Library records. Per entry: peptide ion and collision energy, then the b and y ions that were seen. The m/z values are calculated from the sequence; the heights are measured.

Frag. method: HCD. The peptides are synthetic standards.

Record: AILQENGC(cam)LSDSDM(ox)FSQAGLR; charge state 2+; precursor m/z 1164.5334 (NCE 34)
175.119 (100) (y1) / 185.128 (88) (b2) / 298.213 (25) (b3)
345.224 (45) (y3) / 416.262 (62) (y4) / 631.352 (45) (y6)
778.421 (32) (y7) / 1329.574 (56) (y12)

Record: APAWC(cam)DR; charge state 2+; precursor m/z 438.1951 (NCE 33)
169.097 (25) (b2) / 175.119 (100) (y1) / 240.134 (29) (b3)
290.146 (10) (y2)

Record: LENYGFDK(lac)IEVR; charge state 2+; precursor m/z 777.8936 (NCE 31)
175.119 (62) (y1) / 243.134 (67) (b2) / 274.187 (29) (y2)
357.177 (63) (b3) / 403.230 (24) (y3) / 416.232 (4) (y6++)
516.314 (19) (y4) / 716.430 (23) (y5) / 721.352 (6) (y11++)
831.457 (55) (y6) / 978.525 (12) (y7) / 1035.547 (100) (y8)
1198.610 (34) (y9) / 1312.653 (18) (y10)

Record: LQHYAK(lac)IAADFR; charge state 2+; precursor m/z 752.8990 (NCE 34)
175.119 (15) (y1) / 242.150 (8) (b2) / 322.187 (100) (y2)
379.209 (38) (b3) / 437.214 (3) (y3) / 508.251 (5) (y4)
542.272 (6) (b4) / 579.289 (15) (y5) / 613.309 (6) (b5)
632.328 (26) (y10++) / 692.373 (18) (y6) / 813.425 (8) (b6)
892.489 (21) (y7) / 926.509 (3) (b7) / 963.526 (62) (y8)
997.547 (1) (b8) / 1126.589 (59) (y9) / 1183.611 (3) (b10)
1263.648 (27) (y10)

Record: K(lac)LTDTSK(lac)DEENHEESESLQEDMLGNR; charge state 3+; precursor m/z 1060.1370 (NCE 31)
175.119 (17) (y1) / 289.162 (7) (y2) / 314.207 (95) (b2)
346.183 (24) (y3) / 415.255 (64) (b3) / 459.267 (17) (y4)
481.722 (1) (y8++) / 530.282 (19) (b4) / 581.777 (1) (b9++)
581.780 (1) (y10++) / 590.308 (27) (y5) / 631.330 (10) (b5)
705.335 (19) (y6) / 718.362 (2) (b6) / 834.377 (31) (y7)
836.371 (4) (b13++) / 887.389 (7) (y15++) / 900.892 (3) (b14++)
918.478 (2) (b7) / 944.408 (17) (b15++) / 944.411 (17) (y16++)
962.436 (25) (y8) / 1008.929 (7) (b16++) / 1008.932 (7) (y17++)
1033.505 (9) (b8) / 1052.445 (8) (b17++) / 1073.453 (16) (y18++)
1075.520 (14) (y9) / 1108.988 (1) (b18++) / 1130.967 (21) (y19++)
1162.547 (19) (b9) / 1162.552 (19) (y10) / 1173.017 (4) (b19++)
1231.025 (21) (y20++) / 1237.538 (1) (b20++) / 1274.541 (39) (y21++)
1291.590 (10) (b10) / 1291.595 (10) (y11) / 1295.052 (1) (b21++)
1325.064 (20) (y22++) / 1360.572 (2) (b22++) / 1378.627 (14) (y12)
1382.578 (34) (y23++) / 1405.633 (3) (b11) / 1433.102 (100) (y24++)
1489.644 (13) (y25++) / 1507.669 (9) (y13) / 1542.692 (1) (b12)
1636.712 (8) (y14) / 1671.734 (1) (b13) / 1773.771 (3) (y15)
1887.809 (5) (b15) / 1887.814 (5) (y16)